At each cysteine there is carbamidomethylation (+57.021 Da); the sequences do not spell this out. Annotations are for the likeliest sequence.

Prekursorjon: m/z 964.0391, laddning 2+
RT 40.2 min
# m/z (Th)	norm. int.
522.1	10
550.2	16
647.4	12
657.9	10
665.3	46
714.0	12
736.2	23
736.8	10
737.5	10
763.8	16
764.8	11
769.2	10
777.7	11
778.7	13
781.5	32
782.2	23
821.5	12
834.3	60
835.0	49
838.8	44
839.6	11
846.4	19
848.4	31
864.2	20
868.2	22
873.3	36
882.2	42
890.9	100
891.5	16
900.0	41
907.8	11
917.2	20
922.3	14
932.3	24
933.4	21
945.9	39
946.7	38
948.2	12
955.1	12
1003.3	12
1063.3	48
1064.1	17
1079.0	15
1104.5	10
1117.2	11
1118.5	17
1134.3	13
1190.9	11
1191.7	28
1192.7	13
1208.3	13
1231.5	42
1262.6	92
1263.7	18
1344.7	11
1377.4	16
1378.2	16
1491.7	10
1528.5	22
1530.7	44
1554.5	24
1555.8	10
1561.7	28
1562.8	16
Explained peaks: {"848.4": "y7+", "1063.3": "y9+ +SK", "1191.7": "y10+ +K", "1262.6": "y11+ +A", "1377.4": "y12+ +D", "1561.7": "y14+ +AL", "781.5": "y14++", "838.8": "y15++ +D", "550.2": "b5+", "665.3": "b6+ +D", "736.2": "b7+ +A", "864.2": "b8+ +K", "1208.3": "b11+ +SKE", "714.0": "b13++ +FA", "834.3": "b15++ +QI", "890.9": "b16++ +I", "846.4": "b8-H2O+", "522.1": "a5+", "955.1": "precursor-H2O++", "1064.1": "y9+ isotope", "1192.7": "y10+ isotope", "1263.7": "y11+ isotope", "1562.8": "y14+ isotope"}
Proposed sequence: LHDALDAKSKEFAQIIK (0.99)
Modifications: none
Monoisotopic mass: 1926.0575 Da
Explained intensity: 47%
Cleavages seen: 11 of 16
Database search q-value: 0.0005
Protein match: Fumarate hydratase, mitochondrial (FH, P07954)
Measured neutral mass: 1926.064 Da

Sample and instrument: The sample under study is from Homo sapiens. Sample details: material: cultured cells; health: colorectal cancer; mixed cell lines: SW480 (non-metastatic) and SW620 (metastatic). Digestion was done with trypsin. The instrument used was LTQ Orbitrap Velos. Expect fragment mass errors of up to 0.5 m/z.